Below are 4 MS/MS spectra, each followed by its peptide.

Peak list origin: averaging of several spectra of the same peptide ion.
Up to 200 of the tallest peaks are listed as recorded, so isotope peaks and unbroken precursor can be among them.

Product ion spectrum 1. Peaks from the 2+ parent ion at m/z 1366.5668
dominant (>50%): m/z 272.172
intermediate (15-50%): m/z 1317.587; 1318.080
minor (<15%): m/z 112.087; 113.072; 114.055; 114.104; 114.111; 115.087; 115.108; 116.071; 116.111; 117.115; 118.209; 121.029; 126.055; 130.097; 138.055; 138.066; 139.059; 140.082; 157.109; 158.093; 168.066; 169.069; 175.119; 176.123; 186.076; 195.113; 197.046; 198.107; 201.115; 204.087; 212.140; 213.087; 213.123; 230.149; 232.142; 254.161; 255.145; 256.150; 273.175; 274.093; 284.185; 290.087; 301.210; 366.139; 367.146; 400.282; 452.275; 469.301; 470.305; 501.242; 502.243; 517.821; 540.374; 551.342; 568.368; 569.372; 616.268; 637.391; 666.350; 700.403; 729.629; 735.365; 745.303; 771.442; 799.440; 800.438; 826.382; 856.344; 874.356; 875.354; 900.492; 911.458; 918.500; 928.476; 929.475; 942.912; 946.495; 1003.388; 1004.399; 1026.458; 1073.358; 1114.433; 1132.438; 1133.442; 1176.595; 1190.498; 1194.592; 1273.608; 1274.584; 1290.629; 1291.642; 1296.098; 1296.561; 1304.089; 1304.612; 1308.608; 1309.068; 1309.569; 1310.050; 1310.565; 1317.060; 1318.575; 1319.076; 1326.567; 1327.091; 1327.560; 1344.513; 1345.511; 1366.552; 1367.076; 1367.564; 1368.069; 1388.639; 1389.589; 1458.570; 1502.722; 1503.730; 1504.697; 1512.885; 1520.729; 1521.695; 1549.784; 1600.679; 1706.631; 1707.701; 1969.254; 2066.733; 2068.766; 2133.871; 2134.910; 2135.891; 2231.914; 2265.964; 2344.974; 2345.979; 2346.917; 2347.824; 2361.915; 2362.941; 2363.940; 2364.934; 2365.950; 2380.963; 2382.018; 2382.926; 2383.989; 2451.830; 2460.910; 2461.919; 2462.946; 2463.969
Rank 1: [iTRAQ4plex]-RVS[Phospho]VC[Carbamidomethyl]AETFNPDEEEEDNDPR, 0.90
Protein match: cAMP-dependent protein kinase type II-alpha regulatory subunit (Prkar2a, P12367)
Labelled peaks:
| m/z | ion |
|---|---|
| 112.087 | immonium R-NH3 |
| 114.104 | reporter ion |
| 114.111 | reporter ion |
| 115.108 | reporter ion |
| 116.111 | reporter ion |
| 117.115 | reporter ion |
| 157.109 | y1-H2O |
| 158.093 | y1-NH3 |
| 175.119 | y1 |
| 176.123 | y1 13C |
| 213.087 | internal PD |
| 254.161 | y2-H2O |
| 255.145 | y2-NH3 |
| 256.150 | y2-NH3 13C |
| 272.172 | y2 |
| 273.175 | y2 13C |
| 301.210 | b1 |
| 366.139 | internal VS[Phospho]V |
| 367.146 | internal VS[Phospho]V 13C |
| 400.282 | b2 |
| 469.301 | b3-H3PO4 |
| 470.305 | b3-H3PO4 13C |
| 501.242 | y4 |
| 502.243 | y4 13C |
| 568.368 | b4-H3PO4 |
| 569.372 | b4-H3PO4 13C |
| 616.268 | y5 |
| 666.350 | b4 |
| 745.303 | y6 |
| 799.440 | b6-H3PO4 |
| 800.438 | b6-H3PO4 13C |
| 826.382 | b5 |
| 856.344 | y7-H2O |
| 874.356 | y7 |
| 875.354 | y7 13C |
| 928.476 | b7-H3PO4 |
| 929.475 | b7-H3PO4 13C |
| 1003.388 | y8 |
| 1004.399 | y8 13C |
| 1026.458 | b7 |
| 1114.433 | y9-H2O |
| 1132.438 | y9 |
| 1133.442 | y9 13C |
| 1176.595 | b9-H3PO4 |
| 1274.584 | b9 |
| 1290.629 | b10-H3PO4 |
| 1291.642 | b10-H3PO4 13C |
| 1317.587 | prec-H3PO4(2+) |
| 1318.080 | prec-H3PO4(2+) 13C |
| 1318.575 | prec-H3PO4(2+) 13C2 |
| 1319.076 | prec-H3PO4(2+) 13C3 |
| 1344.513 | y11 |
| 1345.511 | y11 13C |
| 1366.552 | prec(2+) |
| 1367.076 | prec(2+) 13C |
| 1367.564 | prec(2+) 13C2 |
| 1368.069 | prec(2+) 13C3 |
| 1458.570 | y12 |
| 1502.722 | b12-H3PO4 |
| 1503.730 | b12-H3PO4 13C |
| 1600.679 | b12 |
| 2231.914 | b17 |

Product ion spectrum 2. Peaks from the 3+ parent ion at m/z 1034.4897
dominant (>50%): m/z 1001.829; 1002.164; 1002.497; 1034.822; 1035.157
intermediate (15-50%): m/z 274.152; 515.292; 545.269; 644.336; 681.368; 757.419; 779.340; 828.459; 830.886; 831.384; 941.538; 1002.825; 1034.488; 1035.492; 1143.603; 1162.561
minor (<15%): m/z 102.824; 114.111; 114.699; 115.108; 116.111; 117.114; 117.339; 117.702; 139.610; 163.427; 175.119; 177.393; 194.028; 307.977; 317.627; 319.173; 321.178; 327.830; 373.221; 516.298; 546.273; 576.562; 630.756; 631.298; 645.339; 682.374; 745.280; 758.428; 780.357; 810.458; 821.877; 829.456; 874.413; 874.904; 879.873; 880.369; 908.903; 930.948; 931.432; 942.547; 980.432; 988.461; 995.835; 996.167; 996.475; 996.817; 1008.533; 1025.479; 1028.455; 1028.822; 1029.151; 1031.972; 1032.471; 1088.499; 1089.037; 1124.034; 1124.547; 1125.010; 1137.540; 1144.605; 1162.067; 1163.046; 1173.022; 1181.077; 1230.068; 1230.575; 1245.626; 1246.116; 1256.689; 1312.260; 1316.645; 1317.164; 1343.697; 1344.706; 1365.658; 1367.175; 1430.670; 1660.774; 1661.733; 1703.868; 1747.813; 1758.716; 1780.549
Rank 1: [iTRAQ4plex]-EVGDVIALSDISPSGAADHSQEPS[Phospho]PVGSR, 0.99
Protein match: Protein Aster-A (Gramd1a, Q8VEF1)
Labelled peaks:
| m/z | ion |
|---|---|
| 114.111 | reporter ion |
| 115.108 | reporter ion |
| 116.111 | reporter ion |
| 117.114 | reporter ion |
| 175.119 | y1 |
| 274.152 | b1 |
| 319.173 | y3 |
| 373.221 | b2 |
| 515.292 | y5 |
| 516.298 | y5 13C |
| 545.269 | b4 |
| 546.273 | b4 13C |
| 644.336 | b5 |
| 645.339 | b5 13C |
| 681.368 | y7-H3PO4 |
| 682.374 | y7-H3PO4 13C |
| 757.419 | b6 |
| 758.428 | b6 13C |
| 779.340 | y7 |
| 810.458 | b7-H2O |
| 828.459 | b7 |
| 829.456 | b7 13C |
| 830.886 | y17-H3PO4(2+) |
| 831.384 | y17-H3PO4(2+) 13C |
| 874.413 | y18-H3PO4(2+) |
| 874.904 | y18-H3PO4(2+) 13C |
| 879.873 | y17(2+) |
| 880.369 | y17(2+) 13C |
| 930.948 | y19-H3PO4(2+) |
| 941.538 | b8 |
| 942.547 | b8 13C |
| 988.461 | y20-H3PO4(2+) |
| 1001.829 | prec-H3PO4(3+) |
| 1002.164 | prec-H3PO4(3+) 13C |
| 1002.497 | prec-H3PO4(3+) 13C2 |
| 1002.825 | prec-H3PO4(3+) 13C3 |
| 1028.822 | prec-NH3(3+) |
| 1029.151 | prec-NH3(3+) 13C |
| 1031.972 | y21-H3PO4(2+) |
| 1032.471 | y21-H3PO4(2+) 13C |
| 1034.488 | prec(3+) |
| 1034.822 | prec(3+) 13C |
| 1035.157 | prec(3+) 13C2 |
| 1035.492 | prec(3+) 13C3 |
| 1089.037 | b21-NH3(2+) |
| 1124.034 | y23-H3PO4(2+) |
| 1124.547 | y23-H3PO4(2+) 13C |
| 1143.603 | b10 |
| 1144.605 | b10 13C |
| 1162.067 | b22(2+) |
| 1162.561 | y11-H3PO4 |
| 1173.022 | y23(2+) |
| 1256.689 | b11 |
| 1343.697 | b12 |
| 1344.706 | b12 13C |
| 1365.658 | y28-H3PO4(2+) |
| 1660.774 | y17-H3PO4 |
| 1747.813 | y18-H3PO4 |
| 1758.716 | y17 |

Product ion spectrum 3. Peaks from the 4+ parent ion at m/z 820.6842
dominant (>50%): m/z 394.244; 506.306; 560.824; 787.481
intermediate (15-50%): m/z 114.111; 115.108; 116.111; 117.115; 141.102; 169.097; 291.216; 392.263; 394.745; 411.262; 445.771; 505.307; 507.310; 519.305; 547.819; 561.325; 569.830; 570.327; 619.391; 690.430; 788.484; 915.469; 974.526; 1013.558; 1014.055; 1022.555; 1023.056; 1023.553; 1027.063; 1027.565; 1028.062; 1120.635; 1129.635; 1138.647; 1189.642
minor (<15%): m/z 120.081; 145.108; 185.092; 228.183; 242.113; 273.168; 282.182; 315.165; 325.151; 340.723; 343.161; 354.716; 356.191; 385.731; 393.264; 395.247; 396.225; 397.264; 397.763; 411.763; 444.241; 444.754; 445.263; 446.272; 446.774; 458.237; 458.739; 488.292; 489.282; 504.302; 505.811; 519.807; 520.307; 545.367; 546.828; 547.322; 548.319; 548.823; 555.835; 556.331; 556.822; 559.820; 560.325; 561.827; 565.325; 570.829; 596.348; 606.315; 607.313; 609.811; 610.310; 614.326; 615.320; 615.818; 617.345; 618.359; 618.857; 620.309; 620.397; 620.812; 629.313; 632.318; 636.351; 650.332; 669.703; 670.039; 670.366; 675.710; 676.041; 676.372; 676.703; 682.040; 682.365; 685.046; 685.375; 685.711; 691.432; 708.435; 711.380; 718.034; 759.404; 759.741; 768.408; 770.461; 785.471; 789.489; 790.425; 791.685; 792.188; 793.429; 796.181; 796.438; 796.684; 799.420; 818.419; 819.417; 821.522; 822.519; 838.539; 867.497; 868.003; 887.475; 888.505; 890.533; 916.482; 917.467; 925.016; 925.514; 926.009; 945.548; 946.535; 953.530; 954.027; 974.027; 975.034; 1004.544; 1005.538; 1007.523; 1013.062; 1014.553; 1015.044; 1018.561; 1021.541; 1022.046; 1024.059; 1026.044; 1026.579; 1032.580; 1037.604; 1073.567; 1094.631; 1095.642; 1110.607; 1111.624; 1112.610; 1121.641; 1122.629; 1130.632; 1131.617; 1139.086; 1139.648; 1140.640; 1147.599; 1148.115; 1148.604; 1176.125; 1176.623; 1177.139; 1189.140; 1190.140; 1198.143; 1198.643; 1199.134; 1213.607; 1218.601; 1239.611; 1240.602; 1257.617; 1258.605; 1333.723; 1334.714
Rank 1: [iTRAQ4plex]-QK[iTRAQ4plex]YLS[Phospho]FTPPEK[iTRAQ4plex]DGFPSGTPALNTK[iTRAQ4plex], 0.98
Protein match: Serine/threonine-protein kinase PAK 2 (Pak2, Q8CIN4)
Labelled peaks:
| m/z | ion |
|---|---|
| 114.111 | reporter ion |
| 115.108 | reporter ion |
| 116.111 | reporter ion |
| 117.115 | reporter ion |
| 120.081 | immonium F |
| 141.102 | internal PA-CO |
| 145.108 | cleaved tag |
| 169.097 | internal PA |
| 185.092 | internal PS |
| 242.113 | internal PSG |
| 273.168 | b1 |
| 282.182 | internal PAL |
| 291.216 | y1 |
| 343.161 | internal PSGT |
| 354.716 | b3(2+) |
| 385.731 | y6-NH3(2+) |
| 392.263 | y2 |
| 393.264 | y2 13C |
| 394.244 | y6(2+) |
| 394.745 | y6(2+) 13C |
| 395.247 | y6(2+) 13C2 |
| 396.225 | internal PALN |
| 411.262 | b4(2+) |
| 411.763 | b4(2+) 13C |
| 445.771 | b5-H3PO4(2+) |
| 446.272 | b5-H3PO4(2+) 13C |
| 446.774 | b5-H3PO4(2+) 13C2 |
| 488.292 | y3-H2O |
| 489.282 | y3-NH3 |
| 506.306 | y3 |
| 507.310 | y3 13C |
| 519.305 | b6-H3PO4(2+) |
| 519.807 | b6-H3PO4(2+) 13C |
| 520.307 | b6-H3PO4(2+) 13C2 |
| 545.367 | b2 |
| 565.325 | y10(2+) |
| 569.830 | b7-H3PO4(2+) |
| 570.327 | b7-H3PO4(2+) 13C |
| 570.829 | b7-H3PO4(2+) 13C2 |
| 596.348 | internal PPEK[iTRAQ4plex] |
| 609.811 | b7-H2O(2+) |
| 610.310 | b7-H2O(2+) 13C |
| 614.326 | internal PEK[iTRAQ4plex]D |
| 617.345 | y15(3+) |
| 618.359 | b8-H3PO4(2+) |
| 618.857 | b8-H3PO4(2+) 13C |
| 619.391 | y4 |
| 620.397 | y4 13C |
| 682.040 | y17(3+) |
| 682.365 | y17(3+) 13C |
| 690.430 | y5 |
| 691.432 | y5 13C |
| 708.435 | b3 |
| 711.380 | internal PPEK[iTRAQ4plex]D |
| 768.408 | internal PPEK[iTRAQ4plex]DG |
| 770.461 | y6-NH3 |
| 787.481 | y6 |
| 788.484 | y6 13C |
| 789.489 | y6 13C2 |
| 796.181 | prec-H3PO4(4+) |
| 796.438 | prec-H3PO4(4+) 13C |
| 796.684 | prec-H3PO4(4+) 13C2 |
| 818.419 | internal PEK[iTRAQ4plex]DGF |
| 819.417 | internal PEK[iTRAQ4plex]DGF 13C |
| 867.497 | b11-H3PO4(2+) |
| 868.003 | b11-H3PO4(2+) 13C |
| 890.533 | b5-H3PO4 |
| 925.016 | b12-H3PO4(2+) |
| 925.514 | b12-H3PO4(2+) 13C |
| 926.009 | b12-H3PO4(2+) 13C2 |
| 945.548 | y8 |
| 953.530 | b13-H3PO4(2+) |
| 954.027 | b13-H3PO4(2+) 13C |
| 1013.558 | y17-H2O(2+) |
| 1014.055 | y17-H2O(2+) 13C |
| 1014.553 | y17-H2O(2+) 13C2 |
| 1015.044 | y17-H2O(2+) 13C3 |
| 1022.555 | y17(2+) |
| 1023.056 | y17(2+) 13C |
| 1023.553 | y17(2+) 13C2 |
| 1024.059 | y17(2+) 13C3 |
| 1027.063 | b14-H3PO4(2+) |
| 1027.565 | b14-H3PO4(2+) 13C |
| 1028.062 | b14-H3PO4(2+) 13C2 |
| 1032.580 | y9 |
| 1037.604 | b6-H3PO4 |
| 1111.624 | y10-H2O |
| 1112.610 | y10-NH3 |
| 1129.635 | y10 |
| 1130.632 | y10 13C |
| 1131.617 | y10 13C2 |
| 1138.647 | b7-H3PO4 |
| 1139.648 | b7-H3PO4 13C |
| 1140.640 | b7-H3PO4 13C2 |
| 1198.143 | b18-H3PO4(2+) |
| 1198.643 | b18-H3PO4(2+) 13C |
| 1199.134 | b18-H3PO4(2+) 13C2 |

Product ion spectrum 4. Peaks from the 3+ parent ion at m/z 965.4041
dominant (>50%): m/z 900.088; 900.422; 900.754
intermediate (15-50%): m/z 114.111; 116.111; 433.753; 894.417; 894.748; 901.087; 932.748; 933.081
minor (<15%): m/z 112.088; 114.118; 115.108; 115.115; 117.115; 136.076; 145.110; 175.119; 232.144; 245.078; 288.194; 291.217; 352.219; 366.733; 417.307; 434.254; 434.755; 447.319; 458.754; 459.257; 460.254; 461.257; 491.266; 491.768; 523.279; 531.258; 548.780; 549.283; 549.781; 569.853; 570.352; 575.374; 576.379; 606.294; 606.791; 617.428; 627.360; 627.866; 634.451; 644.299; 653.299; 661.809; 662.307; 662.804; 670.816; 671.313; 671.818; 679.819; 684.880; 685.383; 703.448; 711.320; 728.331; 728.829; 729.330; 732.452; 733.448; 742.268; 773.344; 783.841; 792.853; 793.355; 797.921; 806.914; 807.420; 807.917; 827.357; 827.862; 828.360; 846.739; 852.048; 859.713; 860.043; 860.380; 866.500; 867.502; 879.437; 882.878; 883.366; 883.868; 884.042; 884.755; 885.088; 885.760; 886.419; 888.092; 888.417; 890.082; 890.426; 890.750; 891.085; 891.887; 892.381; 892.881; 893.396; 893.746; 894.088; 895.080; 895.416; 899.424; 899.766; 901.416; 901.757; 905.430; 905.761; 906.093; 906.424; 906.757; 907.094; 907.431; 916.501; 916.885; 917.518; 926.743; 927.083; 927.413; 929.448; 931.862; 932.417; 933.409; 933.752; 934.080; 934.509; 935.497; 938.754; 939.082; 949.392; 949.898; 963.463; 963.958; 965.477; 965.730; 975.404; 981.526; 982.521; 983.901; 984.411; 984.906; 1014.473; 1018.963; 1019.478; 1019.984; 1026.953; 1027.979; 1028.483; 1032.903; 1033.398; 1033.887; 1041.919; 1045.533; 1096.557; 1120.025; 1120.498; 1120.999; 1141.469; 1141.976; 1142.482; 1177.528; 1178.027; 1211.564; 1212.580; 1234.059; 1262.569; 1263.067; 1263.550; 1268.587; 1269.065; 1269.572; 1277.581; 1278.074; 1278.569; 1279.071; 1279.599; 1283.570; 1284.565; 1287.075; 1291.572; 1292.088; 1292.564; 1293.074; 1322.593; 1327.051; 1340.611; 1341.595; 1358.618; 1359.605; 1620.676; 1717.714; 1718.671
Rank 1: [iTRAQ4plex]-K[iTRAQ4plex]SLDS[Phospho]DES[Phospho]EDEDDDYQQK[iTRAQ4plex]R, 0.99
Protein match: 28 kDa heat- and acid-stable phosphoprotein (Pdap1, Q3UHX2)
Labelled peaks:
| m/z | ion |
|---|---|
| 112.088 | immonium R-NH3 |
| 114.111 | reporter ion |
| 114.118 | reporter ion |
| 115.108 | reporter ion |
| 115.115 | reporter ion |
| 116.111 | reporter ion |
| 117.115 | reporter ion |
| 136.076 | immonium Y |
| 145.110 | cleaved tag |
| 175.119 | y1 |
| 288.194 | y3(2+) |
| 352.219 | y4(2+) |
| 366.733 | b4(2+) |
| 417.307 | b1 |
| 433.753 | y5(2+) |
| 434.254 | y5(2+) 13C |
| 434.755 | y5(2+) 13C2 |
| 447.319 | y2 |
| 458.754 | b6-H3PO4(2+) |
| 459.257 | b6-H3PO4(2+) 13C |
| 491.266 | y6(2+) |
| 491.768 | y6(2+) 13C |
| 523.279 | b7-H3PO4(2+) |
| 548.780 | y7(2+) |
| 549.283 | y7(2+) 13C |
| 549.781 | y7(2+) 13C2 |
| 575.374 | y3 |
| 576.379 | y3 13C |
| 606.294 | y8(2+) |
| 606.791 | y8(2+) 13C |
| 617.428 | b3 |
| 661.809 | y9-H2O(2+) |
| 662.307 | y9-H2O(2+) 13C |
| 662.804 | y9-H2O(2+) 13C2 |
| 670.816 | y9(2+) |
| 671.313 | y9(2+) 13C |
| 671.818 | y9(2+) 13C2 |
| 728.331 | y10(2+) |
| 728.829 | y10(2+) 13C |
| 729.330 | y10(2+) 13C2 |
| 732.452 | b4 |
| 733.448 | b4 13C |
| 783.841 | y11-H2O(2+) |
| 792.853 | y11(2+) |
| 793.355 | y11(2+) 13C |
| 827.357 | y12-H3PO4(2+) |
| 827.862 | y12-H3PO4(2+) 13C |
| 828.360 | y12-H3PO4(2+) 13C2 |
| 866.500 | y5 |
| 867.502 | y5 13C |
| 891.887 | y13-H3PO4(2+) |
| 892.381 | y13-H3PO4(2+) 13C |
| 892.881 | y13-H3PO4(2+) 13C2 |
| 893.396 | y13-H3PO4(2+) 13C3 |
| 916.501 | b6-H3PO4 |
| 917.518 | b6-H3PO4 13C |
| 931.862 | y13-H2O(2+) |
| 932.748 | prec-H3PO4(3+) |
| 933.081 | prec-H3PO4(3+) 13C |
| 933.409 | prec-H3PO4(3+) 13C2 |
| 933.752 | prec-H3PO4(3+) 13C3 |
| 949.392 | y14-H3PO4(2+) |
| 949.898 | y14-H3PO4(2+) 13C |
| 981.526 | y6 |
| 982.521 | y6 13C |
| 1014.473 | b6 |
| 1032.903 | y15-H3PO4(2+) |
| 1033.398 | y15-H3PO4(2+) 13C |
| 1033.887 | y15-H3PO4(2+) 13C2 |
| 1045.533 | b7-H3PO4 |
| 1096.557 | y7 |
| 1211.564 | y8 |
| 1212.580 | y8 13C |
| 1340.611 | y9 |
| 1341.595 | b9-H3PO4 |

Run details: Biological source: Mus musculus. Note that fragmentation was by HCD.